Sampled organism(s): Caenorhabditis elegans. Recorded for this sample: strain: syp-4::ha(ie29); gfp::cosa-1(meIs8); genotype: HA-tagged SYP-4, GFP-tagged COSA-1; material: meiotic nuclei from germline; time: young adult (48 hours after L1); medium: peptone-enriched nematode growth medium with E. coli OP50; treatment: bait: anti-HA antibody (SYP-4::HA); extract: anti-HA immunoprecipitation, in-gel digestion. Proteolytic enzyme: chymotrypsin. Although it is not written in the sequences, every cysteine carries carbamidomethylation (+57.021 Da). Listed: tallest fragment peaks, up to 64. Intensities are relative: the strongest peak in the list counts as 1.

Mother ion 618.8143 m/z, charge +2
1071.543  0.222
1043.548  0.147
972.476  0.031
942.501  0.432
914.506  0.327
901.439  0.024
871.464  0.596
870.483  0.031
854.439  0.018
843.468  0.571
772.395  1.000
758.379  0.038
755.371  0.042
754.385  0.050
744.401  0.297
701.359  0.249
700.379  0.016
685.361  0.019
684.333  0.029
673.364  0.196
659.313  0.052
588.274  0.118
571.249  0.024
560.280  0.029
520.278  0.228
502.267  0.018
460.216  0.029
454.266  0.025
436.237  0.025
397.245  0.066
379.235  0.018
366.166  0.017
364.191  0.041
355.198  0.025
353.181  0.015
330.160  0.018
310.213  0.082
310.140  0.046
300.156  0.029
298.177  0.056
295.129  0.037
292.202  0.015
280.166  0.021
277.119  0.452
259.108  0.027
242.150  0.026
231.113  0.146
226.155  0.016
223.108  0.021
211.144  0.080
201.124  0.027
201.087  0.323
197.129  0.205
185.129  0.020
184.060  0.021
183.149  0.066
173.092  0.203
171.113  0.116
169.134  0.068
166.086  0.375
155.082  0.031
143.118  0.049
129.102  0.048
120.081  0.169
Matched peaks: 166.086 (y1), 295.129 (y2), 366.166 (y3), 460.216 (b4), 588.274 (b5), 701.359 (b6), 772.395 (b7), 871.464 (b8), 436.237 (b8^2), 942.501 (b9), 1071.543 (b10), 277.119 (y2-18), 571.249 (b5-17), 684.333 (b6-17), 754.385 (b7-18), 755.371 (b7-17), 854.439 (b8-17), 560.280 (a5), 673.364 (a6), 744.401 (a7), 843.468 (a8), 914.506 (a9), 1043.548 (a10), 143.118 (internal AV-28), 171.113 (internal AV), 173.092 (internal AE-28), 185.129 (internal LA), 201.087 (internal AE), 242.150 (internal QL), 300.156 (internal VAE), 120.081 (imm F)
Ranked matches:
  SSREQLAVAEF	0.99
Calculated monoisotopic mass: 1235.6146 Da | Precursor error: -0.5 ppm | Matched intensity: 79% | Cleavages seen: 7 of 10 | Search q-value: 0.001 | Source protein: T-complex protein 1 subunit alpha (cct-1, P41988) | Species: Caenorhabditis elegans | Precursor neutral mass: 1235.614 Da | Residues whose order the peaks leave open: S1-E4